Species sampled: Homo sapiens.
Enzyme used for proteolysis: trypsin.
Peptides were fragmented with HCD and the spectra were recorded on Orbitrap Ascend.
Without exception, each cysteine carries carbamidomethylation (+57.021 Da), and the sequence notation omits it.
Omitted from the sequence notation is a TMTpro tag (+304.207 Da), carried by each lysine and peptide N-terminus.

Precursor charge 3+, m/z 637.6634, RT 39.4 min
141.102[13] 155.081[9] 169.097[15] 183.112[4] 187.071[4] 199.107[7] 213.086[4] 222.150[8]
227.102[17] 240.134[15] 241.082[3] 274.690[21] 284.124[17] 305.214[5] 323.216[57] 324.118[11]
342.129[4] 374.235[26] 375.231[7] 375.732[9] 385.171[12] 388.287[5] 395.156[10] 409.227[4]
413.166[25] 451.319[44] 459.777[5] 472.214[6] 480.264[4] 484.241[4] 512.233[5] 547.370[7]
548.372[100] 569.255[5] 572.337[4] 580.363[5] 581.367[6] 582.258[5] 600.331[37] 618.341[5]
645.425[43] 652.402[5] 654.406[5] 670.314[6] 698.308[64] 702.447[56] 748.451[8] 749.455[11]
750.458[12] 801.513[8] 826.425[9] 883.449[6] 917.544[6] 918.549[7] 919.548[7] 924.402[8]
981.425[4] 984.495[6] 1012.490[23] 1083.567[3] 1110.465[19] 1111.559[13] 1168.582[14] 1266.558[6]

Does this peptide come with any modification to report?
Yes. To report: phosphorylation on S1.

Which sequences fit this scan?
S(ph)PEPEGEVGPPK - 99%

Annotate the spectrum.
* 155.081 = int(GP)
* 187.071 = int(EG)
* 199.107 = int(PE-CO)
* 227.102 = int(PE)
* 274.690 = y2²⁺
* 284.124 = int(PEG)
* 305.214 = intact tag
* 323.216 = y3²⁺
* 413.166 = int(EPEG)
* 451.319 = y1
* 472.214 = b1
* 512.233 = int(PEGEV)
* 548.372 = y2
* 569.255 = int(PEGEVG)
* 600.331 = b3-H3PO4
* 645.425 = y3
* 670.314 = a3
* 698.308 = b3
* 702.447 = y4
* 801.513 = y5
* 826.425 = b5-H3PO4
* 883.449 = b6-H3PO4
* 924.402 = b5
* 981.425 = b6
* 1012.490 = b7-H3PO4
* 1110.465 = b7
* 1111.559 = b8-H3PO4
* 1168.582 = b9-H3PO4
* 1266.558 = b9

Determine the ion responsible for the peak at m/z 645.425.
For m/z 645.425, the assignment is y3: the last 3 residues (PPK), charge 1+.

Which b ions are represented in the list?
b1, b3, b5, b6, b7 and b9.

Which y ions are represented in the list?
y1, y2, y3, y4 and y5.